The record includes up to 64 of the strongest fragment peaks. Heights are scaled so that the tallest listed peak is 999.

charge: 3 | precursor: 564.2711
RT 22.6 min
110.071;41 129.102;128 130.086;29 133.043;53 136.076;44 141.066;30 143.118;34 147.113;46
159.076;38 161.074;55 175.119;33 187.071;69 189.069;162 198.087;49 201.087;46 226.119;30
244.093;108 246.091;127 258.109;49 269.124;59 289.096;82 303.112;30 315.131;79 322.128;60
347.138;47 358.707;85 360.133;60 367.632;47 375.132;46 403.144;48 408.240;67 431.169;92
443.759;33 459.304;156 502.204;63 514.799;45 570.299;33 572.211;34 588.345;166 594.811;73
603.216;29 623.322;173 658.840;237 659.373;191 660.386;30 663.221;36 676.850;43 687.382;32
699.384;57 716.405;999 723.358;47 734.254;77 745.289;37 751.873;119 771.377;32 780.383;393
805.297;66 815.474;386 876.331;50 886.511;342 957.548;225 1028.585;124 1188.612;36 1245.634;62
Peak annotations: 716.405 = y7 | 780.383 = y17++ | 815.474 = y8 | 886.511 = y9 | 658.840 = y14++ | 957.548 = y10 | 623.322 = y13++ | 588.345 = y5 | 189.069 = b2 | 459.304 = y4 | 129.102 = y1-H2O | 246.091 = b3 | 1028.585 = y11 | 751.873 = y16++ | 244.093 = internal GGE | 358.707 = y7++ | 289.096 = internal AGC[Carbamidomethyl] | 315.131 = internal GGEA | 734.254 = b8 | 594.811 = y12++ | 187.071 = internal GE | 408.240 = y8++ | 805.297 = b9 | 1245.634 = y13 | 360.133 = internal AGC[Carbamidomethyl]A | 699.384 = y7-NH3 | 161.074 = a2 | 133.043 = immonium C(cam) | 876.331 = b10 | 258.109 = internal GEA | 723.358 = y15++ | 347.138 = a4 | 375.132 = b4 | 147.113 = y1 | 201.087 = internal EA | 514.799 = y11++ | 159.076 = internal GE-CO | 1188.612 = y12 | 663.221 = b7 | 443.759 = y9++ | 771.377 = y17-H2O++ | 303.112 = internal C[Carbamidomethyl]AA | 130.086 = y1-NH3
Candidates, best first:
- MGGEAGC[Carbamidomethyl]AAAVGAEGRVK [99%]
Modified residues: carbamidomethylation on C7; Calculated monoisotopic mass: 1689.7927 Da; Error: -0.7 ppm; Observed mass: 1689.791 Da

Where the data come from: Conditions of this sample: run type: standard. Fragmentation used: HCD. No biological sample was used; the peptides were synthesised.